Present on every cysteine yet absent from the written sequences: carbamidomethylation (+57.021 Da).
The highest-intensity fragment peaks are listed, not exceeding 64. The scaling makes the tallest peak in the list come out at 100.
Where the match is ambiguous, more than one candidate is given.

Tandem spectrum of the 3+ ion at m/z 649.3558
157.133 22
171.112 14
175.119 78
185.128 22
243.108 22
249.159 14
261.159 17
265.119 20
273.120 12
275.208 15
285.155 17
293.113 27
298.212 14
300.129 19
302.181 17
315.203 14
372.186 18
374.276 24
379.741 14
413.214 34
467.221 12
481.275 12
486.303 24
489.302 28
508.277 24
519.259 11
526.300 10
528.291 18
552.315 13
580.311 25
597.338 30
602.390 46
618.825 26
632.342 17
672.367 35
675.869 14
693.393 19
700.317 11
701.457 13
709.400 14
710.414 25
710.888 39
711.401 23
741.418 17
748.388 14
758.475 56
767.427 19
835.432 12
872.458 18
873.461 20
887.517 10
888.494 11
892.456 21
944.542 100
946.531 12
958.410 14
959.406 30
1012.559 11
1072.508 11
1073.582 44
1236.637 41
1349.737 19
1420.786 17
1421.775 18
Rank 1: LGNQIALYEGEGVIDVKK
Match confidence: secure, 99%
Monoisotopic mass: 1945.0520 Da; Matched intensity: 58%; Protein's organism: Aquifex aeolicus
Fragment annotation:
mz,ion
157.133,IA-CO internal
171.112,b2
185.128,IA internal
243.108,NQ internal
265.119,YE-CO internal
275.208,y2
285.155,b3
293.113,YE internal
298.212,IAL internal
300.129,GNQ internal
374.276,y3
379.741,y7^2
413.214,b4
489.302,y4
526.300,b5
528.291,y10-H2O^2
580.311,b6-NH3
597.338,b6
602.390,y5
618.825,y11^2
693.393,b7-NH3
701.457,y6
710.414,b7
710.888,y13^2
758.475,y7
767.427,y14^2
887.517,y8
944.542,y9
1073.582,y10
1236.637,y11
1349.737,y12

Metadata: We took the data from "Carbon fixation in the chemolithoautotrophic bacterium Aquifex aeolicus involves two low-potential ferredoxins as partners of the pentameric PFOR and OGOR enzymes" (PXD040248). The sample comes from Aquifex aeolicus. Proteins were digested with trypsin. Run on Q Exactive, fragmented with HCD.